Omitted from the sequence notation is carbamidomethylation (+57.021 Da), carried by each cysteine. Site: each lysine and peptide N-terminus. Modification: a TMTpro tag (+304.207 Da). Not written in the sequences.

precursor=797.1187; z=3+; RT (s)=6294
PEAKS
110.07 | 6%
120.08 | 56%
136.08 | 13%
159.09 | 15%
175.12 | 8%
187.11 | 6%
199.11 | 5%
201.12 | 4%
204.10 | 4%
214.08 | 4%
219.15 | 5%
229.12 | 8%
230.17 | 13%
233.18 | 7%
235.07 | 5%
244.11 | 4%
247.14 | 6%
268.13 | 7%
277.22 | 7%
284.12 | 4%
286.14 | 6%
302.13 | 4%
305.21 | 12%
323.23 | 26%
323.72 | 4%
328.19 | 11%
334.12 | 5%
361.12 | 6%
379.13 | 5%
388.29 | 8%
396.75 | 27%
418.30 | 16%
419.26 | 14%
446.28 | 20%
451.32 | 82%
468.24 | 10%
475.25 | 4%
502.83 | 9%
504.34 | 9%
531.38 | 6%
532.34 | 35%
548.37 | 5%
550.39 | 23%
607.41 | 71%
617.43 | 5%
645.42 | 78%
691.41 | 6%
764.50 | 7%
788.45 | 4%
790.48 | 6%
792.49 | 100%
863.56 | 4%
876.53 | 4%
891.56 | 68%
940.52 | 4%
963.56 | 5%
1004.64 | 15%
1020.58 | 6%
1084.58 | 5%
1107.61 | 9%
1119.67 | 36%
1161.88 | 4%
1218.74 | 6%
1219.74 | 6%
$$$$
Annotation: 120.08: imm(F) | 159.09: imm(W) | 187.11: internal VS | 201.12: internal ID-CO | 219.15: internal FV-CO | 229.12: internal ID | 235.07: internal SM(+15.99) | 244.11: internal WG | 247.14: internal FV | 284.12: internal DVS-H2O | 302.13: internal DVS | 305.21: cleaved tag | 328.19: internal VID | 334.12: internal M(+15.99)W | 379.13: internal SGSM(+15.99) | 419.26: b(1) | 451.32: y(1) | 475.25: internal FVID | 504.34: a(2) | 532.34: b(2) | 550.39: y(2) | 607.41: y(3) | 617.43: a(3) | 645.42: b(3) | 764.50: a(4) | 792.49: b(4) | 876.53: y(5)-CH4SO | 891.56: b(5) | 940.52: y(5) | 963.56: y(6)-CH4SO | 1004.64: b(6) | 1020.58: y(7)-CH4SO | 1084.58: y(7) | 1107.61: y(8)-CH4SO | 1119.67: b(7) | 1218.74: b(8) | 1219.74: b(8) isotope
Candidates:
1. NILFVIDVSGSM(+15.99)WGVK, near certain
Elemental formula: C98[13C]14H179N21[15N]4O29S
Precursor mass error: -1.2 ppm
Matched intensity: 76%
Bond coverage: 13 of 15
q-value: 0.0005
Protein: Inter-alpha-trypsin inhibitor heavy chain H2 (ITIH2, P19823)
Position in protein: 310-325

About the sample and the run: The material is from Homo sapiens. Digestion: trypsin. For these measurements the instrument was Orbitrap Exploris 480 and fragmentation was done by HCD.